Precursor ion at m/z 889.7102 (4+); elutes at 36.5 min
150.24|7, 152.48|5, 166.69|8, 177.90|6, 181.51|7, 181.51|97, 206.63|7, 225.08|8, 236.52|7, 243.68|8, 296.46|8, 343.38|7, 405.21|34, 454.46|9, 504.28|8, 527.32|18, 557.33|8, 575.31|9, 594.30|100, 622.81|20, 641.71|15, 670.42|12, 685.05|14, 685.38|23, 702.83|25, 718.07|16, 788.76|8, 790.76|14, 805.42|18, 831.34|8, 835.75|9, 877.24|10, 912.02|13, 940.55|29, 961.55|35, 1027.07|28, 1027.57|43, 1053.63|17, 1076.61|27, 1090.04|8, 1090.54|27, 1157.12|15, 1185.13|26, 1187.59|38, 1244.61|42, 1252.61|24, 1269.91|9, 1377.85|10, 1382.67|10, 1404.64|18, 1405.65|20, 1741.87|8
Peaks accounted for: 405.21 -> y4+, 504.28 -> y5+ +V, 575.31 -> y6+ +A, 805.42 -> y8+ +MV, 1090.54 -> y11+ +PGM, 1187.59 -> y12+ +P, 594.30 -> y12++, 1244.61 -> y13+ +G, 622.81 -> y13++, 1404.64 -> y14+ +C(+57.02), 702.83 -> y14++, 557.33 -> b5+, 670.42 -> b6+ +L, 940.55 -> b9+ +AAQ, 1053.63 -> b10+ +L, 527.32 -> b10++, 912.02 -> b18++, 961.55 -> b19++ +V, 1027.07 -> b20++ +M, 685.05 -> b20+++, 1076.61 -> b21++ +V, 718.07 -> b21+++, 1185.13 -> b23++ +C(+57.02)G, 685.38 -> b20+++ isotope, 1027.57 -> b20++ isotope, 1405.65 -> y14+ isotope
Call: VSKELLAAQLPAASKDSLVMVC(+57.02)GPPGMMVAVSGNK, 90%
Modifications: carbamidomethylation on C22; Calculated mass: 3554.8333 Da; Precursor error: -6.1 ppm; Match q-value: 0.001; Precursor neutral mass: 3554.812 Da

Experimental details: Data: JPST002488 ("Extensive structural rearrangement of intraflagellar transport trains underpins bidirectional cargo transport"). Sample: Chlamydomonas reinhardtii. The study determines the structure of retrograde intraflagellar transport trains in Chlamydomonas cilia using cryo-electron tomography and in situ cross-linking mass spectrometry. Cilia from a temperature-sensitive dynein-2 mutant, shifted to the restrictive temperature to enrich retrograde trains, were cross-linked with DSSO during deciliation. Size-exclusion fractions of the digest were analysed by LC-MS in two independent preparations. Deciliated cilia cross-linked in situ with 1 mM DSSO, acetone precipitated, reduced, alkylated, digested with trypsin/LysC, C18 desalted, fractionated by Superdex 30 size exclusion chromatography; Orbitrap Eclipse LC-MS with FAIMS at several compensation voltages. The sample: strain: CC-4422 (dhc1b-3, mt+); genotype: dhc1b-3 temperature-sensitive dynein-2 heavy chain mutant; material: cilia; treatment: 34 °C for 10 hours, in situ DSSO cross-linking; medium: Tris-acetate-phosphate (TAP); extract: DSSO cross-linked peptides, size exclusion chromatography fraction; fraction: SEC A3. Cleaved with trypsin. These spectra were measured on Orbitrap Eclipse.